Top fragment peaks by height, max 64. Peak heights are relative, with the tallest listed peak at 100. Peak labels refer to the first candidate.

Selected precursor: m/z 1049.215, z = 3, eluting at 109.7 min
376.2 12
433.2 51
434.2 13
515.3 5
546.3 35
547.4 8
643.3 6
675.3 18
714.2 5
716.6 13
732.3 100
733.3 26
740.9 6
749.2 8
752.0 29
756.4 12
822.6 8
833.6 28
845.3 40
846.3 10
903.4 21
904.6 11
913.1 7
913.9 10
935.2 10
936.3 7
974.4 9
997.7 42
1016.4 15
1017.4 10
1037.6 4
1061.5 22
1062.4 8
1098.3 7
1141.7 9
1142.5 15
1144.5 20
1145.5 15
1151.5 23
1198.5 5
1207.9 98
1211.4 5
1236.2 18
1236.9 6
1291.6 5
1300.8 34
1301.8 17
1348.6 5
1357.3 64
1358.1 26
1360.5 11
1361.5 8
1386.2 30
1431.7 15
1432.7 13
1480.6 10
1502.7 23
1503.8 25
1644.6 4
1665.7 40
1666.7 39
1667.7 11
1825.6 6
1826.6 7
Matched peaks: 376.2 (y1), 433.2 (y2), 434.2 (y2 isotope), 515.3 (b3), 546.3 (y3), 547.4 (y3 isotope), 643.3 (b4), 675.3 (y4), 714.2 (y5-H2O), 732.3 (y5), 733.3 (y5 isotope), 740.9 (y11++), 752.0 (b12++), 756.4 (b5), 822.6 (y12++), 833.6 (b13++), 845.3 (y6), 846.3 (y6 isotope), 903.4 (b6), 904.6 (b6 isotope), 913.9 (b14++), 974.4 (y7), 1016.4 (b7), 1017.4 (b7 isotope), 1061.5 (y8), 1062.4 (y8 isotope), 1142.5 (y9-H2O), 1144.5 (b8), 1145.5 (b8 isotope), 1151.5 (b18++), 1198.5 (b19-H2O++), 1207.9 (b19++), 1236.2 (b20++), 1291.6 (b21-H2O++), 1300.8 (b21++), 1357.3 (b22++), 1360.5 (b10), 1361.5 (b10 isotope), 1386.2 (b23++), 1431.7 (b11), 1432.7 (b11 isotope), 1480.6 (y11), 1502.7 (b12), 1503.8 (b12 isotope), 1665.7 (b13), 1666.7 (b13 isotope)
Best hit: [TMT6plex]-TLAQLFLQSEAAYC[Carbamidomethyl]C[Carbamidomethyl]VSELGELGK[TMT6plex], almost certain
Mods: a TMT 6/10/11-plex tag on the N-terminus, carbamidomethylation on C14, carbamidomethylation on C15 and a TMT 6/10/11-plex tag on K24
Formula: C133[13C]8H227N31[15N]2O43S2
Calculated mass: 3144.6241 Da
Matched intensity: 84%
Backbone bonds with an ion: 19 of 23
Protein: V-type proton ATPase 116 kDa subunit a 1 (Atp6v0a1, Q9Z1G4)
Residues: 11-34
Protein's organism: Mus musculus
Precursor neutral mass: 3144.623 Da
Stretches of unproven order: T1-A3, S9-E10, C15-V16

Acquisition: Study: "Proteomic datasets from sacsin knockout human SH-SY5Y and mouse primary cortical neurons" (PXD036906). The analysed material came from Mus musculus. Proteolysis was carried out with trypsin. Fragmentation technique: CID. Fragments were measured at unit resolution, so match them within 0.5 m/z.